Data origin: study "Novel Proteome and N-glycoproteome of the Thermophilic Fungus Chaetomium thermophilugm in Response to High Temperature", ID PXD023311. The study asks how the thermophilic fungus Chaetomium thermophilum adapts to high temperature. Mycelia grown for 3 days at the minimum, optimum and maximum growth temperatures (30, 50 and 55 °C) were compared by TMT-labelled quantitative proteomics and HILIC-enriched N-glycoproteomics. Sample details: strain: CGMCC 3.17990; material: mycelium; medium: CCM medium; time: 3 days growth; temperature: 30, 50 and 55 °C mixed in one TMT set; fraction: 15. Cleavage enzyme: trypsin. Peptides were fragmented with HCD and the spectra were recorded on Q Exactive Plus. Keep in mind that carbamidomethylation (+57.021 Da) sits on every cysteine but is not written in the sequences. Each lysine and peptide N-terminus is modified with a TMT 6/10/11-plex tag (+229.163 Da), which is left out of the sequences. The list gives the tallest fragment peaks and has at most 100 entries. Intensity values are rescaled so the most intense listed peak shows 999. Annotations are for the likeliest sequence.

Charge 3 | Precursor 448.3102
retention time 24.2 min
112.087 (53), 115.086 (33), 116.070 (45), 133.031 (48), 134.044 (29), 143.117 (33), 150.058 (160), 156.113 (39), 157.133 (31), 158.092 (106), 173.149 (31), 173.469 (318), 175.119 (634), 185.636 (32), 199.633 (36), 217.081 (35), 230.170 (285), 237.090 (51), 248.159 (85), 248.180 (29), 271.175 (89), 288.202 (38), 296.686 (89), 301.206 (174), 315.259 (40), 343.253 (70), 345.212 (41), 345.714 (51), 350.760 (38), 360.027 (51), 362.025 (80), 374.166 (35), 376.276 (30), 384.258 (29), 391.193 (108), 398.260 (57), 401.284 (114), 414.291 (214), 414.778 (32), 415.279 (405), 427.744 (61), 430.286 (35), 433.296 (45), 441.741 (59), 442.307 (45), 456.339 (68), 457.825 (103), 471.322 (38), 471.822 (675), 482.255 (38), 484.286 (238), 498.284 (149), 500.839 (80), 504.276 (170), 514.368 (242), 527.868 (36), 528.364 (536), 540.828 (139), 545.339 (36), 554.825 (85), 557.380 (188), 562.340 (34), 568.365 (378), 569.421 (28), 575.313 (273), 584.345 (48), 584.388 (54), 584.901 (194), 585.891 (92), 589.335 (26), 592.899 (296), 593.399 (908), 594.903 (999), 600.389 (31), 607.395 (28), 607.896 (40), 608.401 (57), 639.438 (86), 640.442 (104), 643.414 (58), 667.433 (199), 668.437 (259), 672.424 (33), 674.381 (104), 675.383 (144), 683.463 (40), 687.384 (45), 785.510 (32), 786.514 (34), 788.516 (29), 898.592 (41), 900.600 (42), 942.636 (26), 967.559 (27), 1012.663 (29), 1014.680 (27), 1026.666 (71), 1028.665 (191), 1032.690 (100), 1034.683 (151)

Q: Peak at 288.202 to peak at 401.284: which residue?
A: A gap of 113.082 fits leucine or isoleucine (L/I), residue mass 113.084.

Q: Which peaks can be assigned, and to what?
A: 112.087: R-NH3 immonium, 158.092: y(1)-NH3, 175.119: y(1), 230.170: tag ion, 271.175: y(2)-NH3, 288.202: y(2), 315.259: a(1), 343.253: b(1), 350.760: b(2) 2+, 384.258: y(3)-NH3, 401.284: y(3), 415.279: b(3) 2+, 442.307: p-H2O 3+, 471.822: b(4) 2+, 500.839: y(6) 2+, 514.368: y(4), 528.364: b(5) 2+, 584.901: b(6) 2+, 600.389: int KEL, 643.414: y(5), 942.636: b(4)

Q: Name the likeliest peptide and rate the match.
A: LKELILR
Confidence: confident
Alternative assignments: none
Apparently also in the isolation window: ALPGVVALSER, 3+, precursor 447.61. Ions: 391.193: y(3), 414.291: b(2), 504.276: y(4), 568.365: b(4), 575.313: y(5), 667.433: b(5), 674.381: y(6)